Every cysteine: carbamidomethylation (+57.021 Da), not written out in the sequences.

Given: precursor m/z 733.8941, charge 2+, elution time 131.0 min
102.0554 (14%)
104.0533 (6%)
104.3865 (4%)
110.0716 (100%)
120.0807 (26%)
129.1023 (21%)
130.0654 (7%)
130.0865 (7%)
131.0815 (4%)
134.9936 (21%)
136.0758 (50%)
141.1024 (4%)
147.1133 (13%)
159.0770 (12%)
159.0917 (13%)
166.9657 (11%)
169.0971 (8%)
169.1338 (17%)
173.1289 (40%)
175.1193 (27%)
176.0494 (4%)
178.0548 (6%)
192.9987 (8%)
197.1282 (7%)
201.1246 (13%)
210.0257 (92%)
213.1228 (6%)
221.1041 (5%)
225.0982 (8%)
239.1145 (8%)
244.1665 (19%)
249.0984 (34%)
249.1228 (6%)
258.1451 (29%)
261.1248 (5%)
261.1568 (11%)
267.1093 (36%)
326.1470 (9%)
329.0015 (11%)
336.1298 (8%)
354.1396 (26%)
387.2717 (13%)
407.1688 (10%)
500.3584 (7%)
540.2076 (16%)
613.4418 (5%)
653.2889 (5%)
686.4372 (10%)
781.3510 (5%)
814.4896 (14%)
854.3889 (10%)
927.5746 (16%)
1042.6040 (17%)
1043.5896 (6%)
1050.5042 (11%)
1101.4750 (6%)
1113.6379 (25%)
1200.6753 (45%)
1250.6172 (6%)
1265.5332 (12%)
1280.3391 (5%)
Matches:
#1 (ac)-SHSADLQWILVR - near certain
Elemental formula: C66H103N19O19 | Mass error: +4.0 ppm | Intensity explained: 48% | Backbone bonds with an ion: 9 of 11 | Observed mass: 1465.774 Da | Stretches of unproven order: S1-H2, L10-V11
What each peak is: imm. H 110.07, y10 1200.68, b2 267.11, b2-H2O 249.10, y1 175.12, b3 354.14, y9 1113.64, y8 1042.60, y7 927.57, b5 540.21, y6 814.49, a1 102.06, imm. W 159.09, y3 387.27, int(SA) 159.08, b4-H2O 407.17, y5 686.44, a3 326.15, a2 239.11, b3-H2O 336.13, int(HS) 225.10, y4 500.36, b7 781.35, b6 653.29, int(SA-CO) 131.08

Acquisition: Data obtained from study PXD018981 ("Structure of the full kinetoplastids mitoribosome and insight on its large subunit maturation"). Species in the dataset: Leishmania tarentolae and Trypanosoma cruzi cruzi. Peptides were generated by digestion with trypsin. The data come from Q Exactive.